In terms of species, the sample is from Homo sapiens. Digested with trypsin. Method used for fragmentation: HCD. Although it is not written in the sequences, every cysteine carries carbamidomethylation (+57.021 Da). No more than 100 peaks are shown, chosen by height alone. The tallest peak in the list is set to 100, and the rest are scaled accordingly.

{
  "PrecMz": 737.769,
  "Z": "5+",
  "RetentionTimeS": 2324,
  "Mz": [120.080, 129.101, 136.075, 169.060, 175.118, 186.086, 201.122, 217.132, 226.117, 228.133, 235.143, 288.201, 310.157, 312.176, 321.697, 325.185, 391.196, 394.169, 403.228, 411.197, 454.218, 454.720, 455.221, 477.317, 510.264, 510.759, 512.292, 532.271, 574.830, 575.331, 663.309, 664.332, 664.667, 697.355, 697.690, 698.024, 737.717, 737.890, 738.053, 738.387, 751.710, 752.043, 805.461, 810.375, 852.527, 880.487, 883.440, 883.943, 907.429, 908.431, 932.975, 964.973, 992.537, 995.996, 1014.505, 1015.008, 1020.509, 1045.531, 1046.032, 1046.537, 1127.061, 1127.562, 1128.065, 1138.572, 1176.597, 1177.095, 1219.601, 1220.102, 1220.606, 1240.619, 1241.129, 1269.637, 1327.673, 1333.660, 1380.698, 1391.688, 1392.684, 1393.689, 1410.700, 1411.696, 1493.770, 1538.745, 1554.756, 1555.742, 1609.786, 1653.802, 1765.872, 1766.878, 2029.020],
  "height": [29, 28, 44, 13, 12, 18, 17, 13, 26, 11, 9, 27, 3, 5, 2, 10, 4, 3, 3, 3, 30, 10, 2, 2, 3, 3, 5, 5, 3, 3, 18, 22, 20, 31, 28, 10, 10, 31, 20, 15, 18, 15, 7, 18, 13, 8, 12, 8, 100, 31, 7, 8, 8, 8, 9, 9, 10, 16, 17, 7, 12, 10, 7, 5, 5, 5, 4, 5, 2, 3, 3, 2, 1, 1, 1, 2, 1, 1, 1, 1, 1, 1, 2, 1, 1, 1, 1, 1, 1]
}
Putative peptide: ANPQVGVAFPHIKHNYECLVYVQLPFMEDLR
Assignment confidence: high
Mods: only the fixed ones
Chemical formula: C169H254N44O45S2
Theoretical neutral mass: 3683.8381 Da
Backbone bonds with an ion: 13 of 30
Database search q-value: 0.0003
Precursor neutral mass: 3683.809 Da
Order taken from the database: A1-N2, P3-Q4, G6-V20, V22-Q23
Peaks accounted for: 907.429 y7, 136.075 immonium Y, 908.431 y7 M+1, 454.218 y7^2+, 120.080 immonium F, 288.201 y2, 226.117 int. PQ, 810.375 y6, 186.086 b2, 663.309 y5, 169.060 b2-17, 175.118 y1, 228.133 int. QV, 1020.509 y8, 325.185 int. PQV, 454.720 y7^2+ M+1, 1220.102 b21^2+ M+1, 532.271 y4, 391.196 int. YVQ, 1219.601 b21^2+, 403.228 y3, 510.264 b5, 394.169 b4-17, 411.197 b4, 1220.606 b21^2+ M+2, 455.221 y7^2+ M+2, 1380.698 b24-18^2+, 1410.700 y11, 1411.696 y11 M+1